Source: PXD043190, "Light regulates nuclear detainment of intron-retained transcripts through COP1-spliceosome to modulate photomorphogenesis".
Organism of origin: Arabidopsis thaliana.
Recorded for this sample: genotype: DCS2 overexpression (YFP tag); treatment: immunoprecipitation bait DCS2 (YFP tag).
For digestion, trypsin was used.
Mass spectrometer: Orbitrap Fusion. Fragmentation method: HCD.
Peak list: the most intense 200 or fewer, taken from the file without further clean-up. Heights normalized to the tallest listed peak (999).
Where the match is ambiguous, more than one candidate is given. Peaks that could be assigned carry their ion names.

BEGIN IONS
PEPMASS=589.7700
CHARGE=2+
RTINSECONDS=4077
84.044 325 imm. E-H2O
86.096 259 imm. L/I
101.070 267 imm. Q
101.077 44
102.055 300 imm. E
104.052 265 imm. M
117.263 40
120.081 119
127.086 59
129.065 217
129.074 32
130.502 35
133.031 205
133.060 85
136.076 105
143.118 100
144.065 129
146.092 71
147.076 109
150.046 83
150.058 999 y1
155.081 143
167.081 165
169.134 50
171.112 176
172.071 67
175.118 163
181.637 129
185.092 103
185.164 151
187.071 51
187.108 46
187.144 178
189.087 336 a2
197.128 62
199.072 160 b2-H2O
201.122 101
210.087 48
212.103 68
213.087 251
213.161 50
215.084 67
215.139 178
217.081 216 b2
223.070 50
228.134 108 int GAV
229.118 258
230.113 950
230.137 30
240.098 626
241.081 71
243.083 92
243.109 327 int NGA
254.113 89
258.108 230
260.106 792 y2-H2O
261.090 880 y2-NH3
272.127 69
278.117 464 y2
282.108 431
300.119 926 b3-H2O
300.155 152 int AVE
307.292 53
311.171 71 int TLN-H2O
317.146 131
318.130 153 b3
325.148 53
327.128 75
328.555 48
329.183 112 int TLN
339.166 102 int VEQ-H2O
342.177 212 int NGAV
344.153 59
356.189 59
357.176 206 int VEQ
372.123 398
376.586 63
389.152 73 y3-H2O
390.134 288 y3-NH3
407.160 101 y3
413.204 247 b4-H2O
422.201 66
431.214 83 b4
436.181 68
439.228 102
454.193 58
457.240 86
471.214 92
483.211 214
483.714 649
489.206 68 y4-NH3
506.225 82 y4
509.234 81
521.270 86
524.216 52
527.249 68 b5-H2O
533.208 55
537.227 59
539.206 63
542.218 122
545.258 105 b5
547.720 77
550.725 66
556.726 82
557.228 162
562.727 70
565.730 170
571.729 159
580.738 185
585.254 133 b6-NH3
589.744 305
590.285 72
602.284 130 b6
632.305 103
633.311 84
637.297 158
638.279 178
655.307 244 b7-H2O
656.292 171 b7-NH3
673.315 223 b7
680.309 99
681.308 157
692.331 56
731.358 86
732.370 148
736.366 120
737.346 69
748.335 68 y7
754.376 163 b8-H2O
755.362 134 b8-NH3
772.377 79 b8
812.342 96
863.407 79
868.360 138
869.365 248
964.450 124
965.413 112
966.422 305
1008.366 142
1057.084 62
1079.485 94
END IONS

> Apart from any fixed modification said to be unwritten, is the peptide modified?
No reportable modification.

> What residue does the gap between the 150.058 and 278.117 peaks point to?
For a gap of 128.059, the match is glutamine (Q), with residue mass 128.059.

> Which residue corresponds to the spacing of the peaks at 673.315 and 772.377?
The spacing comes out at 99.062. That corresponds to valine (V), residue mass 99.068.

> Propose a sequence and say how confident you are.
DTTLNGAVEQM (0.99)

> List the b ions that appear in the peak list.
b2, b3, b4, b5, b6, b7 and b8.

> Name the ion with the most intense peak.
For m/z 150.058, the assignment is y1: the last residue (M), charge 1+.